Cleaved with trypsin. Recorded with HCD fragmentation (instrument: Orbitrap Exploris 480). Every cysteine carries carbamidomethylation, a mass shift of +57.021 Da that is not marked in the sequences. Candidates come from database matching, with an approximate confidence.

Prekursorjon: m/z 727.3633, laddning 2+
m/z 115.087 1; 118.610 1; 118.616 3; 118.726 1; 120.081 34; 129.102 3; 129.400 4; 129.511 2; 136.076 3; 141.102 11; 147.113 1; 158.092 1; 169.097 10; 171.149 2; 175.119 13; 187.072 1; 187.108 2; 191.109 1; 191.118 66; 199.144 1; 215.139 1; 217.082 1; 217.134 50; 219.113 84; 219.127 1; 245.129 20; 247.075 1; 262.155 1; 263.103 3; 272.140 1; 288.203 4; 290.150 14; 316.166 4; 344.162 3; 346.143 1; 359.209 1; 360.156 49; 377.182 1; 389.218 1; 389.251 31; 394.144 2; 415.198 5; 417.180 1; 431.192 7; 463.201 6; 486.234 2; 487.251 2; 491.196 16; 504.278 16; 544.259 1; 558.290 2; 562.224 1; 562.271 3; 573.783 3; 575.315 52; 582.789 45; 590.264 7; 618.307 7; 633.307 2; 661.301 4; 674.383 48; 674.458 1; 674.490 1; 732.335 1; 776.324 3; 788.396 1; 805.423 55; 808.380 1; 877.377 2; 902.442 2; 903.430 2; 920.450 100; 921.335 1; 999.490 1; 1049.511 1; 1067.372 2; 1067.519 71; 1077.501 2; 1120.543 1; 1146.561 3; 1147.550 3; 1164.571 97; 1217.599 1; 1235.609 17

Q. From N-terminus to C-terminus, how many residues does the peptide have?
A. 13 amino acid residues.

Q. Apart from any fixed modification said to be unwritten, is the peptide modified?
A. Nope.

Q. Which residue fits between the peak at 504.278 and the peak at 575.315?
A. The spacing of 71.037 matches alanine (A), whose residue mass is 71.037.

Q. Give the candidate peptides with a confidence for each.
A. AFAPFDMVADTLR
Est. probability: 0.99

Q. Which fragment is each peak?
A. 175.119 y1 +R, 288.203 y2 +L, 389.251 y3 +T, 504.278 y4 +D, 575.315 y5 +A, 674.383 y6 +V, 805.423 y7 +M, 920.450 y8 +D, 1067.519 y9 +F, 1164.571 y10 +P, 582.789 y10^2, 1235.609 y11 +A, 618.307 y11^2, 219.113 b2 +AF, 290.150 b3 +A, 158.092 y1-17, 487.251 y4-17, 558.290 y5-17, 788.396 y7-17, 902.442 y8-18, 903.430 y8-17, 1049.511 y9-18, 1146.561 y10-18, 1147.550 y10-17, 573.783 y10-18^2, 1217.599 y11-18, 272.140 b3-18, 191.118 a2, 262.155 a3, 141.102 int. AP-28, 169.097 int. AP, 187.072 int. AD, 215.139 int. TL, 217.082 int. DT, 217.134 int. PF-28, 245.129 int. PF, 247.075 int. DM, 263.103 int. FD, 316.166 int. FAP, 346.143 int. DMV, 360.156 int. PFD, 394.144 int. FDM, 417.180 int. DMVA, 431.192 int. APFD, 491.196 int. PFDM, 590.264 int. PFDMV, 661.301 int. PFDMVA, 120.081 imm. F

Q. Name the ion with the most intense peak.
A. m/z 920.450 is identified as y8, representing the last 8 residues (DMVADTLR), charge 1+.